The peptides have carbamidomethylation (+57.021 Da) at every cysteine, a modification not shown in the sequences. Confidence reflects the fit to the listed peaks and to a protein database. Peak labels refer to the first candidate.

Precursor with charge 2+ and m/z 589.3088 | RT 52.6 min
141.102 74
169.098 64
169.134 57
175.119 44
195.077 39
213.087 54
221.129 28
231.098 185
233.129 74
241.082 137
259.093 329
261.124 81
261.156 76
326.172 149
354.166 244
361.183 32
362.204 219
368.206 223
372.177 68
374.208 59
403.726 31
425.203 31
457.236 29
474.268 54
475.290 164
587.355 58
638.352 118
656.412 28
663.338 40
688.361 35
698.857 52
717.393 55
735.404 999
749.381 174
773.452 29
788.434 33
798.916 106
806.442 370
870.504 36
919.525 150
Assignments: {"261.156": "y3 +GGK", "362.204": "y4 +T", "475.290": "y5 +L", "638.352": "y6 +Y", "735.404": "y7 +P", "368.206": "y7^2+", "806.442": "y8 +A", "403.726": "y8^2+", "919.525": "y9 +I", "259.093": "b2 +EE", "372.177": "b3 +I", "717.393": "y7-18", "788.434": "y8-18", "241.082": "b2-18", "354.166": "b3-18", "425.203": "b4-18", "231.098": "a2", "141.102": "internal AP-28", "169.098": "internal AP", "233.129": "internal PY-28", "261.124": "internal PY", "374.208": "internal PYL"}
First choice: EEIAPYLTGGK [very strong, 99%]
Molecular formula: C53H84N12O18
Calculated monoisotopic mass: 1176.6027 Da
Precursor mass error: +0.3 ppm
Share of listed intensity explained: 78%
Backbone bonds with an ion: 7 of 10
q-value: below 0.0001
Neutral mass: 1176.603 Da
Residues whose order the peaks leave open: G9-K11

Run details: Species of origin: Moorella thermoacetica ATCC 39073. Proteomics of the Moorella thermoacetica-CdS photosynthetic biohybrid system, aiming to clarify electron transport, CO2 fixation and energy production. The sample: strain: ATCC 39073. Digestion: trypsin. These are HCD spectra acquired on Orbitrap Fusion Lumos.